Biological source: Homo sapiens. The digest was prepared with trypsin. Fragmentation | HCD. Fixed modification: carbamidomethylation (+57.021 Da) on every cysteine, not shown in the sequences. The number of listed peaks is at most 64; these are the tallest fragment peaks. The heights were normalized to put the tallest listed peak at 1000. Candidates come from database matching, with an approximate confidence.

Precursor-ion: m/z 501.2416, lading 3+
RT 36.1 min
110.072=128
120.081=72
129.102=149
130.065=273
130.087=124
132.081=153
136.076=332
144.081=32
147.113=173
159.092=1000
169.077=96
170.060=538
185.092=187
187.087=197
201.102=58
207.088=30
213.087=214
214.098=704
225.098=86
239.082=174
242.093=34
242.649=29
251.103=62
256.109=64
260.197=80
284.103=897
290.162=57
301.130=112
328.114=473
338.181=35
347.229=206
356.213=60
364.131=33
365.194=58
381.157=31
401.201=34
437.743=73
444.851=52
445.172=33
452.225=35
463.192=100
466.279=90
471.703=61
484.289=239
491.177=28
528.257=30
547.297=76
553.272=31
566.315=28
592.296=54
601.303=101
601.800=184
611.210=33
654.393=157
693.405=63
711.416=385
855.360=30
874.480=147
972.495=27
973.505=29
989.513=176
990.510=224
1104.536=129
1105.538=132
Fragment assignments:
147.113	y1
260.197	y2
347.229	y3
484.289	y4
242.649	y4++
654.393	y6
711.416	y7
356.213	y7++
874.480	y8
437.743	y8++
989.513	y9
1104.536	y10
601.303	y11++
401.201	y11+++
301.130	b2
129.102	y1-H2O
130.087	y1-NH3
466.279	y4-H2O
693.405	y7-H2O
592.296	y11-H2O++
284.103	b2-NH3
381.157	b3-NH3
611.210	b5-NH3
185.092	PD-CO internal
207.088	HS-H2O internal
213.087	PD internal
225.098	HS internal
328.114	PDD internal
338.181	IHS internal
365.194	GGIH internal
491.177	PDDY internal
110.072	imm H
136.076	imm Y
159.092	imm W
1105.538	y10 iso1
First choice: WNPDDYGGIHSIK (firm)
PTMs: none; Calculated monoisotopic mass: 1500.6997 Da; Precursor mass error: +2.1 ppm; Matched intensity: 64%; Protein: Neuronal acetylcholine receptor subunit beta-3 (CHRNB3, Q05901); Location: 92-104; Species: Homo sapiens; Measured neutral mass: 1500.703 Da; Order not shown by the fragments: W1-N2, G8-I9